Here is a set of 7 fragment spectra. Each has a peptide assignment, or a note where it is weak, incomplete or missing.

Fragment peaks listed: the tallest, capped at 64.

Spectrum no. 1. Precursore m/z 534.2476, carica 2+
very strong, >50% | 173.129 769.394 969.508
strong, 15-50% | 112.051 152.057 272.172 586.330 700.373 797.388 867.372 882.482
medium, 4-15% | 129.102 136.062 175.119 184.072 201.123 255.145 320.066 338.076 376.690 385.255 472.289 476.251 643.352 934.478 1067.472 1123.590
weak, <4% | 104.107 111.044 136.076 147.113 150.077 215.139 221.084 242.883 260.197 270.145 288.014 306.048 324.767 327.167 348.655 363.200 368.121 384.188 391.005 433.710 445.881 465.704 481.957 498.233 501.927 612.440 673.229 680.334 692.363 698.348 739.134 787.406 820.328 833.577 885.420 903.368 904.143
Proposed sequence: SLS[Phospho]GGNSLPR
Assignment confidence: 99%
Not ruled out: none close
Modified residues: phosphorylation on S3
Monoisotopic mass: 1066.4808 Da
Order not shown by the fragments: S1-L2
Ions assigned: 175.119 (y1+) | 272.172 (y2+) | 385.255 (y3+) | 472.289 (y4+) | 586.330 (y5+) | 643.352 (y6+) | 700.373 (y7+) | 867.372 (y8+) | 201.123 (b2+) | 368.121 (b3+) | 255.145 (y2-NH3+) | 769.394 (y8-H3PO4+) | 882.482 (y9-H3PO4+) | 270.145 (b3-H3PO4+) | 327.167 (b4-H3PO4+) | 384.188 (b5-H3PO4+) | 498.233 (b6-H3PO4+) | 698.348 (b8-H3PO4+) | 173.129 (a2+)

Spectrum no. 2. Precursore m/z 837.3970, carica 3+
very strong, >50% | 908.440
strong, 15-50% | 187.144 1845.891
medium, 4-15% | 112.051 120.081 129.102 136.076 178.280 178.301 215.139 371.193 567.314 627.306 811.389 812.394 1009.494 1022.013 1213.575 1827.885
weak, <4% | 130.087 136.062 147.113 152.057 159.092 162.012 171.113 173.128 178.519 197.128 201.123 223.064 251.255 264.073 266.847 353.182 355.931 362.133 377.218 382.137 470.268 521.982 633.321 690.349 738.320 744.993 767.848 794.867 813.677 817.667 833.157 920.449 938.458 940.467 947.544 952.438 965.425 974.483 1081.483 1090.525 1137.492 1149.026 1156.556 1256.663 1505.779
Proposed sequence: TIS[Phospho]SPVPLTTGYGFTPPSPHMSR
Assignment confidence: 65%
Not ruled out: TISS[Phospho]PVPLTTGYGFTPPSPHMSR (confidence 30%)
The fragments leave the site open.
Ions assigned (top candidate): 627.306 (y5+) | 811.389 (y7+) | 908.440 (y8+) | 1009.494 (y9+) | 1156.556 (y10+) | 1213.575 (y11+) | 1845.891 (y17+) | 215.139 (b2+) | 382.137 (b3+) | 1827.885 (y17-H2O+) | 197.128 (b2-H2O+) | 371.193 (b4-H3PO4+) | 567.314 (b6-H3PO4+) | 1256.663 (b13-H3PO4+) | 187.144 (a2+) | 633.321 (internal-PLTTGY) | 120.081 (imm F) | 136.076 (imm Y) | 812.394 (y7+ iso1)

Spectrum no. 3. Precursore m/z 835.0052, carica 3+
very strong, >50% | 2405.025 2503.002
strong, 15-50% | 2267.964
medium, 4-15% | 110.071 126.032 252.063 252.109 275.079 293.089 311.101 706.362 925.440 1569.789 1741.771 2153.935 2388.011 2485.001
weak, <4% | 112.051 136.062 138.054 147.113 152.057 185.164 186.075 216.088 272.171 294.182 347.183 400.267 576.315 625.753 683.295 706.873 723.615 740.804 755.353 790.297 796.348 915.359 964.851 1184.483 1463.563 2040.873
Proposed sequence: HNLS[Phospho]DDDRDSLDDYGEGPQFK
Assignment confidence: 75%
Not ruled out: HNLSDDDRDS[Phospho]LDDYGEGPQFK (confidence 15%)
The fragments leave the site open.
Ions assigned (top candidate): 147.113 (y1+) | 294.182 (y2+) | 576.315 (y5+) | 925.440 (y8+) | 1741.771 (y15+) | 252.109 (b2+) | 2153.935 (y19-H3PO4+) | 2267.964 (y20-H3PO4+) | 347.183 (b3-H2O+) | 740.804 (b13-H3PO4++) | 915.359 (b16-H3PO4++) | 2503.002 (prec+) | 110.071 (imm H)

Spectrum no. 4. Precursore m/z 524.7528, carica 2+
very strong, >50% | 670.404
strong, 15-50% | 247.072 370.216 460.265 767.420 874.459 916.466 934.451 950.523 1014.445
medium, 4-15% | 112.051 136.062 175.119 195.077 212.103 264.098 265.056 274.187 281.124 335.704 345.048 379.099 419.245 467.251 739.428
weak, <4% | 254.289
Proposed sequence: NPS[Phospho]PIWVR
Assignment confidence: 99%
Not ruled out: none close
Modified residues: phosphorylation on S3
Monoisotopic mass: 1047.4903 Da
Order not shown by the fragments: P4-I5
Ions assigned: 175.119 (y1+) | 274.187 (y2+) | 460.265 (y3+) | 670.404 (y5+) | 335.704 (y5++) | 934.451 (y7+) | 212.103 (b2+) | 379.099 (b3+) | 739.428 (y6-H3PO4+) | 370.216 (y6-H3PO4++) | 195.077 (b2-NH3+) | 281.124 (b3-H3PO4+) | 265.056 (internal-PS[Phospho])

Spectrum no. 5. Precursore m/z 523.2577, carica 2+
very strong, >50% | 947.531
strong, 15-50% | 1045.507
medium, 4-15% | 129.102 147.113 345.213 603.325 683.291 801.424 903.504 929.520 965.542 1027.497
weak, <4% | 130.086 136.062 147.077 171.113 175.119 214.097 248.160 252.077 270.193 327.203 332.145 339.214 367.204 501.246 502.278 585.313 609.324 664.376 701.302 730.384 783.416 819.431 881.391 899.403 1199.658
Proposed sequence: RLS[Phospho]YTPTK
Assignment confidence: 99%
Not ruled out: none close
Modified residues: phosphorylation on S3
Monoisotopic mass: 1044.5005 Da
Order not shown by the fragments: R1-L2, Y4-T5
Ions assigned: 147.113 (y1+) | 248.160 (y2+) | 345.213 (y3+) | 609.324 (y5+) | 270.193 (b2+) | 701.302 (b5+) | 899.403 (b7+) | 129.102 (y1-H2O+) | 130.086 (y1-NH3+) | 327.203 (y3-H2O+) | 339.214 (b3-H3PO4+) | 502.278 (b4-H3PO4+) | 603.325 (b5-H3PO4+) | 683.291 (b5-H2O+) | 801.424 (b7-H3PO4+) | 881.391 (b7-H2O+) | 1045.507 (prec+)

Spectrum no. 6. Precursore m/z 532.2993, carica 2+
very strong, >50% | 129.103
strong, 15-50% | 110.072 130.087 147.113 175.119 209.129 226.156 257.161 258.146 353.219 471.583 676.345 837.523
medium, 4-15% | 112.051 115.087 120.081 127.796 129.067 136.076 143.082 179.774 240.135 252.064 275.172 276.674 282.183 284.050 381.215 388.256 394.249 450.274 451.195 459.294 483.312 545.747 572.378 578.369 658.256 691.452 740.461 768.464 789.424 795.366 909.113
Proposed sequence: KPS[Phospho]VLAIQK
Assignment confidence: 99%
Not ruled out: none close
Modified residues: phosphorylation on S3
Monoisotopic mass: 1062.5838 Da
Order not shown by the fragments: K1-P2, S3-V4
Ions assigned: 147.113 (y1+) | 275.172 (y2+) | 388.256 (y3+) | 459.294 (y4+) | 572.378 (y5+) | 226.156 (b2+) | 676.345 (b6+) | 789.424 (b7+) | 129.103 (y1-H2O+) | 130.087 (y1-NH3+) | 257.161 (y2-H2O+) | 258.146 (y2-NH3+) | 740.461 (y7-H3PO4+) | 837.523 (y8-H3PO4+) | 209.129 (b2-NH3+) | 394.249 (b4-H3PO4+) | 578.369 (b6-H3PO4+) | 691.452 (b7-H3PO4+) | 483.312 (prec-H3PO4++) | 451.195 (internal-S[Phospho]VLA)

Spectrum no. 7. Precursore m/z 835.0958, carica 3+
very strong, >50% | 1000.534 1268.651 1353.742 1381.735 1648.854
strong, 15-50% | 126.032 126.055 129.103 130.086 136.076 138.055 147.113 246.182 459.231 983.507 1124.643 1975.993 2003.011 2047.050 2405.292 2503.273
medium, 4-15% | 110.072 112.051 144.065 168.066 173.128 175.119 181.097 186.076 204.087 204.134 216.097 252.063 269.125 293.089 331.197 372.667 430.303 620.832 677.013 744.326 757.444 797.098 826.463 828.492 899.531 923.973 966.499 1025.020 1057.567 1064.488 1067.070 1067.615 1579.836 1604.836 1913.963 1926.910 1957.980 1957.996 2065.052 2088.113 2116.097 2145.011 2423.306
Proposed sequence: GRRPFSAVEPGNIPTS[Phospho]PTEAIVK
Assignment confidence: 85%
Not ruled out: none close
Modified residues: phosphorylation on S16
Monoisotopic mass: 2502.2632 Da
Order not shown by the fragments: G1-E9, P10-N12, P14-T15, P17-E19
Ions assigned: 147.113 (y1+) | 246.182 (y2+) | 430.303 (y4+) | 757.444 (y7+) | 1000.534 (b9+) | 1268.651 (b12+) | 1381.735 (b13+) | 1579.836 (b15+) | 2145.011 (b20+) | 129.103 (y1-H2O+) | 130.086 (y1-NH3+) | 826.463 (y8-H3PO4+) | 983.507 (b9-NH3+) | 1648.854 (b16-H3PO4+) | 1926.910 (b18-H2O+) | 1975.993 (b19-H3PO4+) | 2047.050 (b20-H3PO4+) | 1353.742 (a13+) | 2503.273 (prec+) | 269.125 (internal-PGN)

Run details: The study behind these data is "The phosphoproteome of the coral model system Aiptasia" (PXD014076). Organism of origin: Exaiptasia diaphana. Proteolysis: trypsin. Note that fragments of known charge are reported as if singly charged.